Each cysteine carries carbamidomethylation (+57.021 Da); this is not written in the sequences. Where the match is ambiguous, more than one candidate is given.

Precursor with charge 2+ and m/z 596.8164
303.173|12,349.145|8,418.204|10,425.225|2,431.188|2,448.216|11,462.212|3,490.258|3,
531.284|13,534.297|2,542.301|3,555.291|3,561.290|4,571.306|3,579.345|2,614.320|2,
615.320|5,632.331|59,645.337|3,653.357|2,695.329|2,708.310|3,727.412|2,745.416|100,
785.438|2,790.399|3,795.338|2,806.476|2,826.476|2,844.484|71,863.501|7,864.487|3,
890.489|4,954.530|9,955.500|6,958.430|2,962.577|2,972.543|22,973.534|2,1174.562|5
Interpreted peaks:
y2: 303.173
b3: 349.145
y3: 418.204
b4-17: 431.188
b4: 448.216
y4: 531.284
y5-18: 614.320
y5: 632.331
y6-18: 727.412
y6: 745.416
y7-18: 826.476
y7: 844.484
y8-18: 954.530
y8: 972.543
Candidate: GYQVLTLDQR
How sure: very high
Competing matches: n/a
Chemical formula: C52H85N15O17; Mass error: -5.5 ppm; Share of listed intensity explained: 80%; Cleavages seen: 7 of 9; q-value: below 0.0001; From protein: Proline iminopeptidase (PDIGIT_LOCUS11913, A0A9W4XNU6); Protein positions: 92-101; Protein's organism: Periconia digitata; Stretches of unproven order: G1-Y2, Q9-R10

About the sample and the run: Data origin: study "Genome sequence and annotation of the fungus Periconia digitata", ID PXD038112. Origin (species): Periconia digitata. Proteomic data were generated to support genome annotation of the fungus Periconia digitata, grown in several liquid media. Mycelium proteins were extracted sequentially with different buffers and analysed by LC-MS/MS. The sample: strain: Y3 (CNCM I-4278); material: mycelium. The peptides result from digestion with trypsin. The measurements were made on timsTOF Pro.